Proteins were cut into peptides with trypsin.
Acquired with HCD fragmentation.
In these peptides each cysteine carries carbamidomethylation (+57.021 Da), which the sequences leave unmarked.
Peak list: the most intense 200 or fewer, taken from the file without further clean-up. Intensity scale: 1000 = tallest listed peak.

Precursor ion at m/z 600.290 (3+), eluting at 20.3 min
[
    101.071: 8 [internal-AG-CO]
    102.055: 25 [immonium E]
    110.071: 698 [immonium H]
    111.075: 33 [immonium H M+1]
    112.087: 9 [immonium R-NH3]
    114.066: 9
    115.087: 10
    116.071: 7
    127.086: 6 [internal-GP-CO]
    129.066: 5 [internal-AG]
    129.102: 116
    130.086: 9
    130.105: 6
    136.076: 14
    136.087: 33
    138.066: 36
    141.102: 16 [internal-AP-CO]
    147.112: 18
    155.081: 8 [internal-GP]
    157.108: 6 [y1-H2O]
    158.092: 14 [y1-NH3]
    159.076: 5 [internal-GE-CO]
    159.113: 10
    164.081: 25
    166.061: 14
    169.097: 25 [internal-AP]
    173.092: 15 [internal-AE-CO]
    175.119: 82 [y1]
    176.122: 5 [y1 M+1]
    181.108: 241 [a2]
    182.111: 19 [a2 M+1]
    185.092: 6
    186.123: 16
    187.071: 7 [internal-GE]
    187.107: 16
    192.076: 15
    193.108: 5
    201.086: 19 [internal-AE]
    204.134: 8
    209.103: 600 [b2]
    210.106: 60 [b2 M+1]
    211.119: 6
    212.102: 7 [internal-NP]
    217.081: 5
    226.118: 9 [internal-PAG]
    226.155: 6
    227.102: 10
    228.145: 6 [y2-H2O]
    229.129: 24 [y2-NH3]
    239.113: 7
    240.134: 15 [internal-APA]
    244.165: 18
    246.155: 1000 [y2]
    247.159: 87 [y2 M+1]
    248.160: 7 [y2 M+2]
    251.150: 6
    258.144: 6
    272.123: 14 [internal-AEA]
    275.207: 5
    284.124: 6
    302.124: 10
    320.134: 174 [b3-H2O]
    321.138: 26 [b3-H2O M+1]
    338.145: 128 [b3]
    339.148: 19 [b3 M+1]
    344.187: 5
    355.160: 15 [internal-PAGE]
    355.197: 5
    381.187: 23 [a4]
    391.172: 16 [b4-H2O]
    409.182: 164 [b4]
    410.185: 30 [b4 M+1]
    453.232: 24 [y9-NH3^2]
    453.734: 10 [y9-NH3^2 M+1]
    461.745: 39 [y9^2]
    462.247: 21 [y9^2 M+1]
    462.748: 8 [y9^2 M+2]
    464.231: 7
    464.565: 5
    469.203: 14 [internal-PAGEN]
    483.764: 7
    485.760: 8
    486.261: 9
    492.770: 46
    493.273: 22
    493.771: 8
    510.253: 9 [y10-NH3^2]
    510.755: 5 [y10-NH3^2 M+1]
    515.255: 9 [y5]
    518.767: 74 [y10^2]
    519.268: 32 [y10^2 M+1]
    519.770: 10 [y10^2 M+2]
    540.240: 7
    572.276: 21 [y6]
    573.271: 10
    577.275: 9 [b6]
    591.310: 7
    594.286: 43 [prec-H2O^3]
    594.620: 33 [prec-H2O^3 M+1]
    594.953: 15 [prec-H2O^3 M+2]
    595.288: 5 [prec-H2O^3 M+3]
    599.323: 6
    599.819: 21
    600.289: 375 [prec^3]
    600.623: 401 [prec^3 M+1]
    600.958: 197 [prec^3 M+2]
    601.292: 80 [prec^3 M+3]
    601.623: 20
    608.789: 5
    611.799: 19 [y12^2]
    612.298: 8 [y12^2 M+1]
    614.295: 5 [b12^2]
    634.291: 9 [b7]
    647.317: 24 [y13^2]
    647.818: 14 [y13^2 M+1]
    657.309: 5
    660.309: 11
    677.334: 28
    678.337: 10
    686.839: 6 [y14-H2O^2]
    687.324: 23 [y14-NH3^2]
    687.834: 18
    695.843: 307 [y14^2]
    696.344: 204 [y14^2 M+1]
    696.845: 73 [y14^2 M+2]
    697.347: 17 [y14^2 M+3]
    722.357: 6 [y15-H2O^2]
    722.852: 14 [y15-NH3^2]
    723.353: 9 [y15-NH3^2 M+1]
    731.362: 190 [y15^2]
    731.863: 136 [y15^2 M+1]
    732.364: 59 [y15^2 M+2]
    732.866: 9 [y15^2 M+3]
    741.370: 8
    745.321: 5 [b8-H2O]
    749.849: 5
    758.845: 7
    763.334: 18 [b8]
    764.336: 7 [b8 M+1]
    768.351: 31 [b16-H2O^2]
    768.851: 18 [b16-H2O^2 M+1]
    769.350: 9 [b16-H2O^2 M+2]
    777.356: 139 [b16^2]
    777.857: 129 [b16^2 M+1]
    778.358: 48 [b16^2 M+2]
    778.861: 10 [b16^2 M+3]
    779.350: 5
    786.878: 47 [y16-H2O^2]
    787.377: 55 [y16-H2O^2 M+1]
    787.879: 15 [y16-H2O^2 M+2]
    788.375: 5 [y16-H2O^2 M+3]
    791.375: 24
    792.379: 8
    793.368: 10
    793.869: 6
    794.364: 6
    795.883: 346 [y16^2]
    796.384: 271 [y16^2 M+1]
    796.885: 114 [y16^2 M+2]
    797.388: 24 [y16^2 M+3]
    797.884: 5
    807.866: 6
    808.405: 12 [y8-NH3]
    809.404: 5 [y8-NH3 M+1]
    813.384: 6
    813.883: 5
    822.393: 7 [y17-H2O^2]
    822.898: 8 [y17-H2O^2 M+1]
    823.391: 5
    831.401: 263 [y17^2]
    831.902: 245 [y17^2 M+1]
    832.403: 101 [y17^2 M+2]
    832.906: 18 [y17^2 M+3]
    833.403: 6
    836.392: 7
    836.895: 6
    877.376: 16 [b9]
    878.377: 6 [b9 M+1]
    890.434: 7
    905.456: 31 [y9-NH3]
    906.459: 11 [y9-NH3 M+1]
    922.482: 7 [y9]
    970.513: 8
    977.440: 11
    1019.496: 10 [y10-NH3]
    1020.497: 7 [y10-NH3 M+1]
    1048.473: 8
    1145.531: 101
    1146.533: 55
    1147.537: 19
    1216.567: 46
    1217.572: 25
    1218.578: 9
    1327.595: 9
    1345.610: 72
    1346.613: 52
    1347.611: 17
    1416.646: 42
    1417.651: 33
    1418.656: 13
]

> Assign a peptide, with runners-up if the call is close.
HAEAPAGENPPRGPGDAR, 99%

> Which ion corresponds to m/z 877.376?
The peak at m/z 877.376 belongs to b9, i.e. the first 9 residues (HAEAPAGEN), charge 1+.